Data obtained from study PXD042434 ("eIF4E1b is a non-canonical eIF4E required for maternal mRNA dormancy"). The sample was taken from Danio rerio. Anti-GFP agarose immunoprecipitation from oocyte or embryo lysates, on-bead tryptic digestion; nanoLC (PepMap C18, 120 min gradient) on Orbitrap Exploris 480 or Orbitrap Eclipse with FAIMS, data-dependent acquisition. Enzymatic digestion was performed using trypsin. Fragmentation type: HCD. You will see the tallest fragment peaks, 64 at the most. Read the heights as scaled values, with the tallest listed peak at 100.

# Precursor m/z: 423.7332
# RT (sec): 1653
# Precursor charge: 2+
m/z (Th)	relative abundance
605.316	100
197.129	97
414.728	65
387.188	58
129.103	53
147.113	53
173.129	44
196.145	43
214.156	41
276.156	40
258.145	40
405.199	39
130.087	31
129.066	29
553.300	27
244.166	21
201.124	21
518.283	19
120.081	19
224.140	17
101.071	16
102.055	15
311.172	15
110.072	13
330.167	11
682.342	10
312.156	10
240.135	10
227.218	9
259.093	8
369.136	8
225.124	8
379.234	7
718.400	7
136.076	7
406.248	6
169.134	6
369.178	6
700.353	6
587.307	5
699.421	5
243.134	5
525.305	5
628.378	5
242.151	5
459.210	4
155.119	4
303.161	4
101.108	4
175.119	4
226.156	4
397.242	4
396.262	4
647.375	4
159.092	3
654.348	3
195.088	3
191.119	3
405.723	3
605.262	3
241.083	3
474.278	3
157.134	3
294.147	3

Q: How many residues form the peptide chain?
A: The peptide has 7 residues.

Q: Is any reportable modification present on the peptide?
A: No, none.

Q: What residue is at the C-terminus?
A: Lysine, i.e. K.

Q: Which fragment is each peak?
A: y1 (147.113); y2 (276.156); y3 (405.199); y4 (518.283); y5 (605.316); y5(2+) (303.161); y6 (718.400); b2 (242.151); b6 (700.353); y1-18 (129.103); y1-17 (130.087); y2-18 (258.145); y3-18 (387.188); y5-18 (587.307); b2-18 (224.140); b2-17 (225.124); b3-18 (311.172); b3-17 (312.156); b5-18 (553.300); b6-18 (682.342); a1 (101.071); a2 (214.156); parent-18(2+) (414.728); int. IS-28 (173.129); int. IS (201.124); int. EE-18 (241.083); int. IE (243.134); int. EE (259.093); int. SIE (330.167); int. SIEE (459.210); immonium K (101.108); immonium E (102.055)

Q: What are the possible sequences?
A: QISIEEK
Match confidence: 0.99

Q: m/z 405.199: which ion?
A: m/z 405.199 is y3: the last 3 residues (EEK), charge 1+.

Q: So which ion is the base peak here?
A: m/z 605.316 is due to y5, that is, the last 5 residues (SIEEK), charge 1+.

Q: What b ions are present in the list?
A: b2 and b6.